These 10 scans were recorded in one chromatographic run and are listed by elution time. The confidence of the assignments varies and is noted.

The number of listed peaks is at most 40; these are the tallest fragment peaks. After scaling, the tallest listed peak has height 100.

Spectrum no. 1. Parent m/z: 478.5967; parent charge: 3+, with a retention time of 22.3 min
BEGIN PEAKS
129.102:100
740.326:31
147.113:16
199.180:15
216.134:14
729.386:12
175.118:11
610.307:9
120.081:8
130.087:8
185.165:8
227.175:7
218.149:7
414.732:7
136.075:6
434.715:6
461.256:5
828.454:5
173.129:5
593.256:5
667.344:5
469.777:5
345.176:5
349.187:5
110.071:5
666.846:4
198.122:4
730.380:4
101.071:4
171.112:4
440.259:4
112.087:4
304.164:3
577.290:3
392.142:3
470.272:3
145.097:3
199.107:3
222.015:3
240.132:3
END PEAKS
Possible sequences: no peptide assigned

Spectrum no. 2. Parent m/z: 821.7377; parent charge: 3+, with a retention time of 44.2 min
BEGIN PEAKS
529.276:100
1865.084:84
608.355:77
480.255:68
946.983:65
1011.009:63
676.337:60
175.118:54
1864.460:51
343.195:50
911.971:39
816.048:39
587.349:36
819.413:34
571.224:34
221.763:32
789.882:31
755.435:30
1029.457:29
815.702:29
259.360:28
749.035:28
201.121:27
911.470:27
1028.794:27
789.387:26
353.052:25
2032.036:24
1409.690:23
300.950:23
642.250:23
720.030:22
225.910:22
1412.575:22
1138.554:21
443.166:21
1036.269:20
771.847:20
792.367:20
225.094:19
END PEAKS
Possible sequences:
1) SMSHQAAIASQRFEGTTSLGEVR (prob. 0.60)
2) anything else (prob. 0.40)
Labelled peaks: 175.118 [y1 +R], 676.337 [y12++], 819.413 [y15++ +ASQ], 911.470 [y17++ +AI], 946.983 [y18++ +A], 1011.009 [y19++ +Q], 720.030 [y20+++ +H], 443.166 [b4], 571.224 [b5 +Q], 642.250 [b6 +A], 792.367 [b15-H2O++], 816.048 [parent-NH3+++], 343.195 [AIAS internal], 911.971 [y17++ 13C]

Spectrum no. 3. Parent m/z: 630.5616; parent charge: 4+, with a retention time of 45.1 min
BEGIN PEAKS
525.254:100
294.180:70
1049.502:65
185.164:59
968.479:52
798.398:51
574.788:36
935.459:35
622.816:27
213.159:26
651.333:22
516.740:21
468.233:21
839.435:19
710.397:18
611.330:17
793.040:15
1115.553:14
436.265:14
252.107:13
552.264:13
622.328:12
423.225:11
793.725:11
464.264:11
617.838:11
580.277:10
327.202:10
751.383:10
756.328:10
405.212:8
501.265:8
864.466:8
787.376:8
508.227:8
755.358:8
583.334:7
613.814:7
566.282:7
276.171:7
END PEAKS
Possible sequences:
1) AALIREYEDNDEVHIEVHNPR (prob. 0.90)
Theoretical neutral mass: 2518.2201 Da
Bonds covered: 5 of 20
Protein: Cleavage and polyadenylation specificity factor subunit 3 (CPSF3, Q9UKF6)
Order taken from the database: A1-L3, I4-E8, D9-V13, E16-R21
Labelled peaks: 751.383 [y6], 864.466 [y7 +I], 501.265 [y8++ +H], 787.376 [y13++], 525.254 [y13+++], 755.358 [y18+++]
Further peaks fit a co-eluting peptide: LVNHFVEEFK, 2+, precursor 631.33. Ions: 213.159 [b2], 294.180 [y2], 327.202 [b3], 423.225 [y3], 464.264 [b4], 552.264 [y4], 611.330 [b5], 651.333 [y5], 710.397 [b6], 798.398 [y6], 839.435 [b7], 935.459 [y7], 968.479 [b8], 1049.502 [y8], 1115.553 [b9]

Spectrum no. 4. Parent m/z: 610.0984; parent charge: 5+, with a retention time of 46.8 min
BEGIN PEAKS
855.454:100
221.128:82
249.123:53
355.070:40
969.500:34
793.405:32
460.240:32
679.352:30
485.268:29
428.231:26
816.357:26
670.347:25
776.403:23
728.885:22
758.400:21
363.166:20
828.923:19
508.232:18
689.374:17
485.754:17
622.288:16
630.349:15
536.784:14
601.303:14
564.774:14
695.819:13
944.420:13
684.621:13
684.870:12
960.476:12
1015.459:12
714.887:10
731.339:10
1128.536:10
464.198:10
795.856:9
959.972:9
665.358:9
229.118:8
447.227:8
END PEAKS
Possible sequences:
1) RFQELQRNPSTVEAFDLAQSNSEHSR (prob. 0.90)
Theoretical neutral mass: 3045.4653 Da
Bonds covered: 10 of 25
Protein: Phosphoribosylformylglycinamidine synthase (PFAS, O15067)
Order taken from the database: R1-N8, P9-T11, S20-R26
Labelled peaks: 816.357 [y7], 944.420 [y8 +Q], 1015.459 [y9 +A], 508.232 [y9++], 1128.536 [y10 +L], 564.774 [y10++], 622.288 [y11++ +D], 695.819 [y12++ +F], 731.339 [y13++ +A], 795.856 [y14++ +E], 536.784 [b8++], 679.352 [b11++ +PST], 728.885 [b12++ +V], 793.405 [b13++ +E], 828.923 [b14++ +A], 959.972 [b16++ +FD], 464.198 [y8-NH3++], 670.347 [b11-H2O++], 960.476 [b16++ 13C]

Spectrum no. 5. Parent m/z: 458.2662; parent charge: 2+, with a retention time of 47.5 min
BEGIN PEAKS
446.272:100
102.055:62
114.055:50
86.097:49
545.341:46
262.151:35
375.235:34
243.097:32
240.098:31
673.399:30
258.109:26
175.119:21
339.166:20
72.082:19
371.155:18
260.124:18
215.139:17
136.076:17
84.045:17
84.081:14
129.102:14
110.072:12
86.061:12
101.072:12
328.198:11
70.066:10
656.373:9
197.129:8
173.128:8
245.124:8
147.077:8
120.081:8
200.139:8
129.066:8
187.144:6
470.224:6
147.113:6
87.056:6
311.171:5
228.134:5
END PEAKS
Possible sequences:
1) ELNLAISR (prob. 0.99)
Theoretical neutral mass: 914.5185 Da
Bonds covered: 5 of 7
Protein: DNA polymerase delta catalytic subunit (POLD1, P28340)
Order taken from the database: E1-L2, N3-L4
Labelled peaks: 175.119 [y1 +R], 262.151 [y2 +S], 375.235 [y3 +I], 446.272 [y4 +A], 673.399 [y6 +NL], 245.124 [y2-NH3], 656.373 [y6-NH3], 328.198 [y6-H2O++], 339.166 [b3-H2O], 102.055 [a1], 215.139 [a2], 200.139 [LN-CO internal], 228.134 [LN internal], 84.045 [E-H2O immonium], 86.097 [L/I immonium], 87.056 [N immonium]

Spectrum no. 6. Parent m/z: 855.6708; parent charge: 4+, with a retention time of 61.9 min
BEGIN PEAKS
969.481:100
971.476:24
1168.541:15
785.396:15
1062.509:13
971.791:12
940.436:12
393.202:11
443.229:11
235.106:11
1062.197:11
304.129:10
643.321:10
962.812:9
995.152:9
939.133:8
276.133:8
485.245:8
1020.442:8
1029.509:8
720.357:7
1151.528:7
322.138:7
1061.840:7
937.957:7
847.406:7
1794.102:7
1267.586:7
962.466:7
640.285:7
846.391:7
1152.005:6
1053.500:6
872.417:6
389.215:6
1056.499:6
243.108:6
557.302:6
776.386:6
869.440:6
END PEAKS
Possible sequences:
1) QFIAAQNLGPASGHGTPASSPSSSSLPSPMSPTPR (prob. 0.60)
2) anything else (prob. 0.40)
Labelled peaks: 557.302 [y5], 785.396 [y7 +PM], 393.202 [y7++], 872.417 [y8 +S], 969.481 [y9 +P], 485.245 [y9++], 1267.586 [y27++], 276.133 [b2 +QF], 389.215 [b3 +I], 443.229 [b4-NH3], 869.440 [b8-NH3], 937.957 [b20-H2O++], 243.108 [QN internal]

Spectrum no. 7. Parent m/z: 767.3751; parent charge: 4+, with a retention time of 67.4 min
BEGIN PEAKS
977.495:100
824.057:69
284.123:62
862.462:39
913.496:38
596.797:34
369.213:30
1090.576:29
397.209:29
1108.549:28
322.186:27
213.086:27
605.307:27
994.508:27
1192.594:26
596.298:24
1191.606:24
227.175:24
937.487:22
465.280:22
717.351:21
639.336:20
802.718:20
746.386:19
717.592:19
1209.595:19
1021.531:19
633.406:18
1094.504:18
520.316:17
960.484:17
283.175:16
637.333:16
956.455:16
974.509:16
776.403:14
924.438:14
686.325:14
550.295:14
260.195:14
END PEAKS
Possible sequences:
1) LSPDAIPGKWTSQDSLLGM[Oxidation]EFSGRDASGK (prob. 0.60)
2) anything else (prob. 0.40)
Labelled peaks: 924.438 [y9], 1094.504 [y20++], 824.057 [y23+++ +PGK], 717.351 [y27++++], 862.462 [b9-NH3]
Further peaks fit a co-eluting peptide: IITHPNFNGNTLDNDIM[Oxidation]LIK, 3+, precursor 767.07. Ions: 227.175 [b2], 260.195 [y2], 465.280 [b4], 520.316 [y4], 937.487 [b8], 977.495 [y8], 994.508 [b9], 1090.576 [y9], 1108.549 [b10], 1209.595 [b11]

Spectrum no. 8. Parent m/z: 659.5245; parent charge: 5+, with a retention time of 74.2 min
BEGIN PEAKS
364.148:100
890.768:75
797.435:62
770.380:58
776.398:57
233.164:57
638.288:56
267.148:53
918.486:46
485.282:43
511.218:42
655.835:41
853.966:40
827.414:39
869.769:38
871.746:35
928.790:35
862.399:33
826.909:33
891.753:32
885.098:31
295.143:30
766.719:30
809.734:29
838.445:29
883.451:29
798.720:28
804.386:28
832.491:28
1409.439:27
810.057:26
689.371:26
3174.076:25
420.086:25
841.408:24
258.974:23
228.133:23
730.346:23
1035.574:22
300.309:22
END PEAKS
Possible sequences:
1) TDFFIGGEEGM[Oxidation]AEKLITQTFSHHNQLAQK (prob. 0.90)
Theoretical neutral mass: 3292.5823 Da
Bonds covered: 11 of 28
Protein: Nuclear migration protein nudC (NUDC, Q9Y266)
Order taken from the database: T1-F3, G7-E8, G10-K14, T17-Q18, T19-H22, H23-K29
Labelled peaks: 838.445 [y7], 655.835 [y11++], 770.380 [y13++ +TQ], 826.909 [y14++ +I], 883.451 [y15++ +L], 766.719 [y20+++], 809.734 [y21+++ +E], 871.746 [y23+++ +GE], 890.768 [y24+++ +G], 364.148 [b3 +TDF], 511.218 [b4 +F], 228.133 [IGG internal], 827.414 [y14++ 13C]

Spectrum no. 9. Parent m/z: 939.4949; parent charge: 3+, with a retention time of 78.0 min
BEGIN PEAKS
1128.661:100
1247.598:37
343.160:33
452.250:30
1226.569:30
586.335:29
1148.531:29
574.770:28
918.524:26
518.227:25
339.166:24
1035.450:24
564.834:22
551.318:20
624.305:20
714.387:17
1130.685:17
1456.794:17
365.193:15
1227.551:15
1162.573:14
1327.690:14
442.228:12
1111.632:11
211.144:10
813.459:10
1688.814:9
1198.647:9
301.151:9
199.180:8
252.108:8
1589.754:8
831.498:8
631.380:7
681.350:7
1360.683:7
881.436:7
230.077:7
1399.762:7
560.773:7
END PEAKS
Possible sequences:
1) NHLPQDSQDLVLGGDVPISSIQATIAK (prob. 0.90)
Theoretical neutral mass: 2815.4716 Da
Bonds covered: 11 of 26
Protein: Tyrosine-protein phosphatase non-receptor type 23 (PTPN23, Q9H3S7)
Order taken from the database: N1-H2, P4-D9, G13-D15, P17-I18, S20-I21, Q22-K27
Labelled peaks: 631.380 [y6], 831.498 [y8 +SI], 918.524 [y9 +S], 1128.661 [y11 +PI], 564.834 [y11++], 1456.794 [y15], 252.108 [b2 +NH], 365.193 [b3 +L], 1035.450 [b9], 518.227 [b9++], 1148.531 [b10 +L], 574.770 [b10++], 1247.598 [b11 +V], 624.305 [b11++], 1360.683 [b12 +L], 1589.754 [b15 +GGD], 1688.814 [b16 +V], 1111.632 [y11-NH3], 211.144 [LP internal], 230.077 [GGD internal], 301.151 [QAT internal], 343.160 [LGGD internal]

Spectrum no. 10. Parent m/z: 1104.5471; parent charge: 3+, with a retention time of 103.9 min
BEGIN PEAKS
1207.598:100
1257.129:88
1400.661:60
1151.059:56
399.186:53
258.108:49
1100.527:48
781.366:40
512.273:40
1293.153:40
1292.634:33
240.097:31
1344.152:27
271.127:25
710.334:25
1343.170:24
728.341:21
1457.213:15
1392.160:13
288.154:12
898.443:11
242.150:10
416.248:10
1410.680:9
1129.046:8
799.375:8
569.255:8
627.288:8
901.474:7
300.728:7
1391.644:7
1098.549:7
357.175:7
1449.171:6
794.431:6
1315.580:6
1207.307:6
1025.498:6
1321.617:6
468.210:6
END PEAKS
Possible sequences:
1) [Acetyl]-VEQLDTAVITPAMLEEEEQLEAAGLERER (prob. 0.90)
Theoretical neutral mass: 3310.6239 Da
Bonds covered: 10 of 28
Protein: Lymphoid-specific helicase (HELLS, Q9NRZ9)
Order taken from the database: V1-E2, P11-E21, A22-R29
Labelled peaks: 901.474 [y8], 1100.527 [y19++], 1151.059 [y20++ +T], 1207.598 [y21++ +I], 1257.129 [y22++ +V], 1292.634 [y23++ +A], 1343.170 [y24++ +T], 1400.661 [y25++ +D], 1457.213 [y26++ +L], 271.127 [b2 +[Acetyl]-VE], 399.186 [b3 +Q], 512.273 [b4 +L], 627.288 [b5 +D], 728.341 [b6 +T], 799.375 [b7 +A], 898.443 [b8 +V], 1391.644 [y25-H2O++], 1392.160 [y25-NH3++], 710.334 [b6-H2O], 781.366 [b7-H2O], 1098.549 [parent-H2O+++], 240.097 [EQ-H2O internal], 242.150 [QL internal], 258.108 [EQ internal], 357.175 [QLD internal]

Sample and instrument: The material is from Homo sapiens. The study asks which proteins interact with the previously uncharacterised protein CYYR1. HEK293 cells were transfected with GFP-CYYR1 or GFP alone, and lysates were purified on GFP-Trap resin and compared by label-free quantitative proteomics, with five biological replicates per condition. Digestion protease: trypsin. Instrument: Q Exactive HF-X (fragmentation by HCD).